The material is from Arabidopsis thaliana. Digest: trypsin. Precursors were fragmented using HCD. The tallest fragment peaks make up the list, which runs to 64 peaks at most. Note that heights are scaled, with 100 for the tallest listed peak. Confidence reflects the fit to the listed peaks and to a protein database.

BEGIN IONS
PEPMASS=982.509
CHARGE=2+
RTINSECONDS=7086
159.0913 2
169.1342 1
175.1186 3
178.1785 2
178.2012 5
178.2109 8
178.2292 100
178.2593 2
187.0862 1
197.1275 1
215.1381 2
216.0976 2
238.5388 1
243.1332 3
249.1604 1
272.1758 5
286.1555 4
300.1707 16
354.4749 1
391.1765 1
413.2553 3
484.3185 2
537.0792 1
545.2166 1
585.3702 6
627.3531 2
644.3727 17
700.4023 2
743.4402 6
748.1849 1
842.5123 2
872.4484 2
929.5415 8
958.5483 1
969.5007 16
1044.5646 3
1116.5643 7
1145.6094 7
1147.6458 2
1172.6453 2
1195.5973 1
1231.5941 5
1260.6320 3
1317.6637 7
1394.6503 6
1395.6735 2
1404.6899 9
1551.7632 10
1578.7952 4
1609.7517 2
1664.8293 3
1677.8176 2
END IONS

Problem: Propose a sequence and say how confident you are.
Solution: IWIFSGDTDSVVPVTATR (99%)

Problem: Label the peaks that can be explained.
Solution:
m/z 175.1186: y1 +R
m/z 644.3727: y6
m/z 743.4402: y7 +V
m/z 842.5123: y8 +V
m/z 929.5415: y9 +S
m/z 1044.5646: y10 +D
m/z 1145.6094: y11 +T
m/z 1260.6320: y12 +D
m/z 1317.6637: y13 +G
m/z 1404.6899: y14 +S
m/z 1551.7632: y15 +F
m/z 1664.8293: y16 +I
m/z 300.1707: b2 +IW
m/z 413.2553: b3 +I
m/z 627.3531: y6-NH3
m/z 272.1758: a2
m/z 159.0913: Imm-W

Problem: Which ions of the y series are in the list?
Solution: y1, y6, y7, y8, y9, y10, y11, y12, y13, y14, y15 and y16.

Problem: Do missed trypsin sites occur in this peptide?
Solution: No site was missed.